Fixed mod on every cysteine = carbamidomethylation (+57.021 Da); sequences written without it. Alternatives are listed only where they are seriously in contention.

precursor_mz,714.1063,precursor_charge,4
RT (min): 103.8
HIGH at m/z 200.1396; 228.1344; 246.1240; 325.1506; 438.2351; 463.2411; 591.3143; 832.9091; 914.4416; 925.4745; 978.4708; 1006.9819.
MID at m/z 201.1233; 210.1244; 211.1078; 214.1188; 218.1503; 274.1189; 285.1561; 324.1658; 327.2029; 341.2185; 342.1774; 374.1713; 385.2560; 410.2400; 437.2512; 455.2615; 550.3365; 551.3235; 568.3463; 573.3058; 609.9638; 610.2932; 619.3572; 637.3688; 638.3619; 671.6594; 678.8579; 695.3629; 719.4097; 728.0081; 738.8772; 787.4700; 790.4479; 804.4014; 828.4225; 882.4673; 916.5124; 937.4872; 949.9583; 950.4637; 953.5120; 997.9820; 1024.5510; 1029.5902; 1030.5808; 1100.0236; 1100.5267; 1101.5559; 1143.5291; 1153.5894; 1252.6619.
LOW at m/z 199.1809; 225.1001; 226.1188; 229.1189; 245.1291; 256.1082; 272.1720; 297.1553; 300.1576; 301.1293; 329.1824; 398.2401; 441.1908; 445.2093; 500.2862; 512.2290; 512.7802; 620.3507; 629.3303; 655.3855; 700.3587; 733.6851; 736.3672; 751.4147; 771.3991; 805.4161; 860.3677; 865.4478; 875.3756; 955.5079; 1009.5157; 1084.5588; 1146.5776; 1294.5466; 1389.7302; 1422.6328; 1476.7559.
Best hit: QVNLLSWGGAYGMSHVEAYAKPFEAK, 99%
Elemental formula: C131H193N33O37S; Mass error: +0.2 ppm; Matched intensity: 74%; Backbone bonds with an ion: 21 of 25; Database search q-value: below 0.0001; Source protein: Extracellular solute-binding protein, family 1 (Pden_2152, A1B400); Position in protein: 25-50; Taxon: Paracoccus denitrificans
Identified fragments:
* 200.1396 = a2
* 201.1233 = y2-NH3
* 210.1244 = b2-H2O
* 211.1078 = b2-NH3
* 218.1503 = y2
* 225.1001 = int SH
* 228.1344 = b2
* 229.1189 = int VE
* 245.1291 = int PF
* 246.1240 = int SW-CO
* 256.1082 = int SW-H2O
* 274.1189 = int SW
* 300.1576 = int VEA
* 301.1293 = int WGG
* 324.1658 = b3-H2O
* 325.1506 = b3-NH3
* 327.2029 = int VNL
* 329.1824 = y3-H2O
* 341.2185 = int NLL
* 342.1774 = b3
* 374.1713 = int PFE
* 437.2512 = b4-H2O
* 438.2351 = b4-NH3
* 445.2093 = int PFEA
* 455.2615 = b4
* 500.2862 = int LLSW
* 512.7802 = y9(2+)
* 550.3365 = b5-H2O
* 551.3235 = b5-NH3
* 568.3463 = b5
* 573.3058 = y5-H2O
* 591.3143 = y5
* 609.9638 = y16(3+)
* 610.2932 = y16(3+) isotope
* 637.3688 = b6-H2O
* 671.6594 = y19(3+)
* 695.3629 = y12(2+)
* 719.4097 = y6
* 733.6851 = y20(3+)
* 738.8772 = y13(2+)
* 790.4479 = y7
* 804.4014 = y14(2+)
* 832.9091 = y15(2+)
* 914.4416 = y16(2+)
* 937.4872 = b9-H2O
* 949.9583 = y17(2+)
* 950.4637 = y17(2+) isotope
* 953.5120 = y8
* 955.5079 = b9
* 978.4708 = y18(2+)
* 997.9820 = y19-H2O(2+)
* 1006.9819 = y19(2+)
* 1009.5157 = b10-NH3
* 1024.5510 = y9
* 1100.0236 = y20(2+)
* 1100.5267 = y20(2+) isotope
* 1143.5291 = y21(2+)
* 1153.5894 = y10
* 1252.6619 = y11
* 1389.7302 = y12
* 1476.7559 = y13
Likely interfering peptide: AAAALIEGVELTLR (2+), giving b3 214.1188, b4 285.1561, b5 398.2401, y7 787.4700, y8 916.5124, y9 1029.5902

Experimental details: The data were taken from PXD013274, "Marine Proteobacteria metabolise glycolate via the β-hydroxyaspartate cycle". Derived from Paracoccus denitrificans PD1222. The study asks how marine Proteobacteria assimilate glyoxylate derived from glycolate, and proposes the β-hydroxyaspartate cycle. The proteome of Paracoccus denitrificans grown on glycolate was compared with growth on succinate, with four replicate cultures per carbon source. The sample: strain: PD1222; material: cells; time: mid-exponential phase; extract: SDS lysate, tryptic peptides (SP3). Digestion: trypsin. Instrument for these spectra: Q Exactive.